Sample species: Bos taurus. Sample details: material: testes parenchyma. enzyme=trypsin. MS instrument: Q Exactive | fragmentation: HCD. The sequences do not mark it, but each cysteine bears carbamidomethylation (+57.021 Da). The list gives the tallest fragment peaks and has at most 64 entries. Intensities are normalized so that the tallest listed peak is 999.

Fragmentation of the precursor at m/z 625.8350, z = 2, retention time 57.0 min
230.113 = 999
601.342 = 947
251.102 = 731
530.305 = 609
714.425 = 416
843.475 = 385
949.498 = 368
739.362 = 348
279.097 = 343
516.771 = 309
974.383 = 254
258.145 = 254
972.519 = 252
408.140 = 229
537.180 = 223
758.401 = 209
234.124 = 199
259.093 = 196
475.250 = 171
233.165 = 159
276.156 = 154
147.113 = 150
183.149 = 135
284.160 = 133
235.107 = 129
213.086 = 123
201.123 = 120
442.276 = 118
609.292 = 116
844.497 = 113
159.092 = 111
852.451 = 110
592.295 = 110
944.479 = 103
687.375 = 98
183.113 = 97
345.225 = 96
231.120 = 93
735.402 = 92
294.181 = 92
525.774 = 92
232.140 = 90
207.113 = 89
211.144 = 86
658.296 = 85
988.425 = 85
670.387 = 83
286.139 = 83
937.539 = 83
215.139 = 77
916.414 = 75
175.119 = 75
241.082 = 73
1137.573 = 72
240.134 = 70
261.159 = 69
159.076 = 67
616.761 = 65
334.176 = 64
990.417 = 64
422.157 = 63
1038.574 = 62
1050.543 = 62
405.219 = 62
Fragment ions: 147.113 y1 | 276.156 y2 | 592.295 y5 | 739.362 y6 | 852.451 y7 | 949.498 y8 | 475.250 y8(2+) | 1050.543 y9 | 525.774 y9(2+) | 1137.573 y10 | 201.123 b2 | 258.145 y2-H2O | 516.771 y9-H2O(2+) | 183.113 b2-H2O | 284.160 b3-H2O | 286.139 internal-STP
Assignment: ISTPIFSTQEK [0.99]
Modifications: none
Molecular formula: C56H91N13O19
Precursor mass error: +0.0 ppm
Intensity explained: 23%
Neutral mass: 1249.655 Da
Stretches of unproven order: S7-Q9
Probable co-eluting peptide: DYEEIAGQLGR (2+, m/z 625.80): 175.119 y1 | 232.140 y2 | 279.097 b2 | 345.225 y3 | 408.140 b3 | 530.305 y5 | 537.180 b4 | 601.342 y6 | 714.425 y7